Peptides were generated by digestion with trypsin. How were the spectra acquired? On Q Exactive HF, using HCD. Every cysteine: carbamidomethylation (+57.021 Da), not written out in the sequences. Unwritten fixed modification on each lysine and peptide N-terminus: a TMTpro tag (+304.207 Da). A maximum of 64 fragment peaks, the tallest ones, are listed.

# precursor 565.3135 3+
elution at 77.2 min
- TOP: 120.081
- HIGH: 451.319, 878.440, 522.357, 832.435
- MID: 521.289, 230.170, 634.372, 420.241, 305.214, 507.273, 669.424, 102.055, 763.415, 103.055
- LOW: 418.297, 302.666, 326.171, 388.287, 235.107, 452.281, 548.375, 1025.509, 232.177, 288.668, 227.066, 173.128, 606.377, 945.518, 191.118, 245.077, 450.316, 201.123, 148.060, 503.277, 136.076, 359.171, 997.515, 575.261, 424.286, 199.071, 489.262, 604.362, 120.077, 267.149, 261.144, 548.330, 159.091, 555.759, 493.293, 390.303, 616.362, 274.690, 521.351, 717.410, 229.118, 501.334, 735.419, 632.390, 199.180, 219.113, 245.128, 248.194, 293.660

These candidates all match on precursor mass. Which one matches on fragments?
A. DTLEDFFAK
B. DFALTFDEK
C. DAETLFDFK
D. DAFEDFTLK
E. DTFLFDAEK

Select A (DTLEDFFAK). How many b and y ions match? 9 for A, 2 for B, 2 for C, 2 for D and 3 for E.

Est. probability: 0.99
What each peak is:
ion	m/z
imm(E)	102.055
imm(F)	120.081
int FA-CO	191.118
int FA	219.113
int ED-H2O	227.066
int ED	245.077
cleaved tag	305.214
b1	420.241
y1	451.319
a2	493.293
b2-H2O	503.277
b2	521.289
y2	522.357
a3	606.377
b3-H2O	616.362
b3	634.372
y3	669.424
a4	735.419
b4	763.415
b5	878.440
a6	997.515
b6	1025.509